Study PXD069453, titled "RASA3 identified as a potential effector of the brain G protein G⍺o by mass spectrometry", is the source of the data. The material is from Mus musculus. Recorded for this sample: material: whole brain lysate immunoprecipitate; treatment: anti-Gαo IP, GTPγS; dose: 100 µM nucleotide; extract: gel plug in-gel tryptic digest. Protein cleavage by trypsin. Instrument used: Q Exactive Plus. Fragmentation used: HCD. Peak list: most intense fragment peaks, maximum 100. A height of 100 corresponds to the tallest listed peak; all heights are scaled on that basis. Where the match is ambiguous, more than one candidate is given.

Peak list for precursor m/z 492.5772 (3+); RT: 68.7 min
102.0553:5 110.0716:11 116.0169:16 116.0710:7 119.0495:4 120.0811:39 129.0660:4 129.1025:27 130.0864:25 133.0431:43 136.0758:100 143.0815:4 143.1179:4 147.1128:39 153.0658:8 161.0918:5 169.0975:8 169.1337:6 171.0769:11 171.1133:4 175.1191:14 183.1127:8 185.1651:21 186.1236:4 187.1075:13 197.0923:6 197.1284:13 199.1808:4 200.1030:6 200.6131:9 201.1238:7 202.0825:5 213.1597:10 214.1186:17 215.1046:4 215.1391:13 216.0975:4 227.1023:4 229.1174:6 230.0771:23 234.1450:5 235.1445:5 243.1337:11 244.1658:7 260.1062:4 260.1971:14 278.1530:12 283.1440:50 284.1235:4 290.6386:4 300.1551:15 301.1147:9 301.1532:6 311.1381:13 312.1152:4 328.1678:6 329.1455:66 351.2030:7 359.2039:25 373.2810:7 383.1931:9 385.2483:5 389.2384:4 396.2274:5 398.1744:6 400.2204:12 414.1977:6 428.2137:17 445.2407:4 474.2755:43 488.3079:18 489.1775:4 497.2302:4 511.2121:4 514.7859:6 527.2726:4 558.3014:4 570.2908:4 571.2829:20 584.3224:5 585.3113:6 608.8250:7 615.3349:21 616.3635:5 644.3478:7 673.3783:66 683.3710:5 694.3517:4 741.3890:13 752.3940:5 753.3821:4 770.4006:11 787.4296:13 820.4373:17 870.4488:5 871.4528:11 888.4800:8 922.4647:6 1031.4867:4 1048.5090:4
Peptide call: VNDVC[Carbamidomethyl]TNGQDLIK - 99%
Mass error: +0.8 ppm; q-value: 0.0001; Protein: Spectrin alpha chain, non-erythrocytic 1 (Sptan1, P16546); Protein positions: 1926-1938; Order not shown by the fragments: V1-N2, N7-G8
Peaks accounted for:
129.1025,y1-H2O+
130.0864,y1-NH3+
133.0431,imm. C(cam)
147.1128,y1+
186.1236,a2+
197.0923,b2-NH3+
214.1186,b2+
260.1971,y2+
301.1147,GQD internal
301.1532,a3+
311.1381,b3-H2O+
312.1152,b3-NH3+
329.1455,b3+
373.2810,y3+
400.2204,a4+
414.1977,GQDL internal
428.2137,b4+
488.3079,y4+
489.1775,NDVC[Carbamidomethyl] internal
616.3635,y5+
770.4006,y7-NH3+
787.4296,y7+
871.4528,y8-NH3+
888.4800,y8+
1031.4867,y9-NH3+
1048.5090,y9+